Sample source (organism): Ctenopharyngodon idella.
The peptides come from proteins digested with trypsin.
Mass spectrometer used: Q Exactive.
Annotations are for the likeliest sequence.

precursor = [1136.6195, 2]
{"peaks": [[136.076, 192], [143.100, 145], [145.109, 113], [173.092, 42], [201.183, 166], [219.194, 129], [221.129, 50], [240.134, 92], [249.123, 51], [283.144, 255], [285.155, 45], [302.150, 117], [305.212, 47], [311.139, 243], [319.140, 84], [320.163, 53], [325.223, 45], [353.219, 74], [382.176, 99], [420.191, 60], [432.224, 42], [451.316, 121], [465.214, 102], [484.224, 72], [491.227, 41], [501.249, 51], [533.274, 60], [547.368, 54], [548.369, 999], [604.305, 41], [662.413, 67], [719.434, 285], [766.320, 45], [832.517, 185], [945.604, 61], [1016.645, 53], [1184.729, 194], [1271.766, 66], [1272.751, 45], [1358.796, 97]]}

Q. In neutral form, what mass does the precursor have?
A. 2271.224 Da, from (m/z − 1.00728) × 2.

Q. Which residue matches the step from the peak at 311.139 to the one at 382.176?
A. Peak-to-peak difference 71.037; matches alanine (A), residue mass 71.037.

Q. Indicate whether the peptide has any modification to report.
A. Yes. To report: an iTRAQ 8-plex tag on K19.

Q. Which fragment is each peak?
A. 451.316 y(1), 548.369 y(2), 662.413 y(3), 719.434 y(4), 832.517 y(5), 945.604 y(6), 1016.645 y(7), 1184.729 y(9), 1271.766 y(10), 1358.796 y(11), 311.139 b(2), 382.176 b(3), 465.214 b(4)-H2O, 283.144 a(2), 173.092 int AT, 221.129 int TF-CO, 240.134 int PAA, 249.123 int TF, 285.155 int GNL, 302.150 int FAT-H2O, 319.140 int FGN, 320.163 int FAT, 353.219 int PAAI, 420.191 int TFGN, 432.224 int FGNL, 136.076 Imm-Y, 305.212 cleaved tag

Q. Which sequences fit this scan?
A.
1) YFATFGNLSSPAAIIGNPK(itraq8) | 99%

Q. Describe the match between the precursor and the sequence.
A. The theoretical m/z is 1136.6176, which gives an error of +1.7 ppm.

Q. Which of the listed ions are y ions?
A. y1, y2, y3, y4, y5, y6, y7, y9, y10 and y11.

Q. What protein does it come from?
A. Beta globin (Q8JH87), residues 41 to 59.

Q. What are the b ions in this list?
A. b2 and b3.